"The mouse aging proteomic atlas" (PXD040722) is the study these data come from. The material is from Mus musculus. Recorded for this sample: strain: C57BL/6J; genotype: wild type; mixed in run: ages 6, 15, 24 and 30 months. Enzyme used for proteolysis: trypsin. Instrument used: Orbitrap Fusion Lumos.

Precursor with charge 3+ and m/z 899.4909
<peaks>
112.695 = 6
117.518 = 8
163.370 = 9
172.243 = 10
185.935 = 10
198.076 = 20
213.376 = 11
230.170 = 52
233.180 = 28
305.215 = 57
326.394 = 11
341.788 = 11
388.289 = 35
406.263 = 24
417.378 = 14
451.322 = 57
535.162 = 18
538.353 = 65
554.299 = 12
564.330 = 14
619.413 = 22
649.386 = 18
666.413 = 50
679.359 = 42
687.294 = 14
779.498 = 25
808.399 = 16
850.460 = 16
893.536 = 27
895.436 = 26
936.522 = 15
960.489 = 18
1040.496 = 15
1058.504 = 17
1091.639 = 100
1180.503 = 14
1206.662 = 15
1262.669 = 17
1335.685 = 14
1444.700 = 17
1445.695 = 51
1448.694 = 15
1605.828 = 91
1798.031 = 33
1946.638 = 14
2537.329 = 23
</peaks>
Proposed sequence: (tmtpro)-TASDESYK(tmtpro)DPTNIQSK(tmtpro) (very strong, 99%)
Mods: a TMTpro tag on the N-terminus, a TMTpro tag on K8 and a TMTpro tag on K16; Formula: C98[13C]21H193N23[15N]6O40; Monoisotopic mass: 2695.4486 Da; Matched intensity: 56%; Bonds covered: 13 of 15; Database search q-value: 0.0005; From protein: Spectrin alpha chain, non-erythrocytic 1 (Sptan1, P16546); Precursor neutral mass: 2695.451 Da; Cleavage: one end was not made by the enzyme
Peak identities:
1091.639  y7
1605.828  b9
538.353  y2
305.215  intact tag
451.322  y1
666.413  y3
679.359  b4
893.536  y5
895.436  b6
779.498  y4
406.263  b1
649.386  y3-NH3
1058.504  b7
808.399  b5
1206.662  y8
936.522  y11-NH3 2+
1040.496  b7-H2O
564.330  b3